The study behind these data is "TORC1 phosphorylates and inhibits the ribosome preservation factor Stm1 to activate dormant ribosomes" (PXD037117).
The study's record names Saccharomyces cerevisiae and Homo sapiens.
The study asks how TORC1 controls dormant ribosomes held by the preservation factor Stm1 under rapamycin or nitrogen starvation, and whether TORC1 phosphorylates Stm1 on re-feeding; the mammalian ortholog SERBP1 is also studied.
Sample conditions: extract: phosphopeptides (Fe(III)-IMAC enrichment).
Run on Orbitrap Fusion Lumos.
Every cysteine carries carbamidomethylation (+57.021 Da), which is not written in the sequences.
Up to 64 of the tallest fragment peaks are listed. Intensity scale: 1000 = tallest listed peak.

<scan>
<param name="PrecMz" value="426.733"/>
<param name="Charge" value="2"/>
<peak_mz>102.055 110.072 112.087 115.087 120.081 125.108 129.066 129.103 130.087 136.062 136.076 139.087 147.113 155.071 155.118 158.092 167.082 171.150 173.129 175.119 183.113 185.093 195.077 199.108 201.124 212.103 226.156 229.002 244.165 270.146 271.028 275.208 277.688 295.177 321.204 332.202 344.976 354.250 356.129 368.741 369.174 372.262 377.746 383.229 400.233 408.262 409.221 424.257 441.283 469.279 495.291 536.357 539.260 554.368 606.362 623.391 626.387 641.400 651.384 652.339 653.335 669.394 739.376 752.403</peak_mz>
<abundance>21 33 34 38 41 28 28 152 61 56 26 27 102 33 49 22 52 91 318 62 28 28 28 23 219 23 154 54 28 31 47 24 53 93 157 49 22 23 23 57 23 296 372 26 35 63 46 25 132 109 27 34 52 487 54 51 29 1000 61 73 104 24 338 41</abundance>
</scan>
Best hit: LSLS[Phospho]KPK [99%]
Modifications: phosphorylation on S4
Elemental formula: C35H66N9O13P
Matched intensity: 69%
Bond coverage: 6 of 6
Observed mass: 851.451 Da
Ion assignments:
641.400: y6-98
554.368: y5-98
377.746: precursor-98^2
739.376: y6
173.129: a2
372.262: y3
201.124: b2
321.204: y6-98^2
226.156: y2-18
129.103: y1-18
441.283: y4-98
147.113: y1
652.339: y5
130.087: y1-17
277.688: y5-98^2
539.260: y4
244.165: y2
183.113: b2-18
383.229: b4-98
354.250: y3-18